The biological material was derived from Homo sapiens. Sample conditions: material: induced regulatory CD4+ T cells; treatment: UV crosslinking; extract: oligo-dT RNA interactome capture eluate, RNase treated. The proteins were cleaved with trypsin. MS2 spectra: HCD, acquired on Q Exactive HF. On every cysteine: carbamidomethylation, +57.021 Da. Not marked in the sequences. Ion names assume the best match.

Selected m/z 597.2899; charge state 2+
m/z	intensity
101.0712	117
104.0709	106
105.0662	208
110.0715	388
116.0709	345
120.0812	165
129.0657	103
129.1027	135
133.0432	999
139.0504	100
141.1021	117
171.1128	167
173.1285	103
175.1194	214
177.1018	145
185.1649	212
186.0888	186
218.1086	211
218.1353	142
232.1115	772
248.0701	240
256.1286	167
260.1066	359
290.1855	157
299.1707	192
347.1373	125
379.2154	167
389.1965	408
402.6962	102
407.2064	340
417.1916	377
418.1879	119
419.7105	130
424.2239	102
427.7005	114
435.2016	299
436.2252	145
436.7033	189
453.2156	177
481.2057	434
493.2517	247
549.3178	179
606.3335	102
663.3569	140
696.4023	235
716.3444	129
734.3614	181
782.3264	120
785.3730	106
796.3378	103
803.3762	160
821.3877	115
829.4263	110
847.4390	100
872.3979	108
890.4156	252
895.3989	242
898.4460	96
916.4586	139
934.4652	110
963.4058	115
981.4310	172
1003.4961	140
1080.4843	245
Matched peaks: {"a1": 101.0712, "y1": 175.1194, "a2": 232.1115, "b2": 260.1066, "y3-18": 417.1916, "y3": 435.2016, "b7-18^2": 436.7033, "y6-18": 803.3762, "y6": 821.3877, "b7-18": 872.3979, "b7": 890.4156, "y7-18": 916.4586, "y7": 934.4652}
Suggested sequence: QMIEEKMER
Confidence in the match: 60%
Also possible: none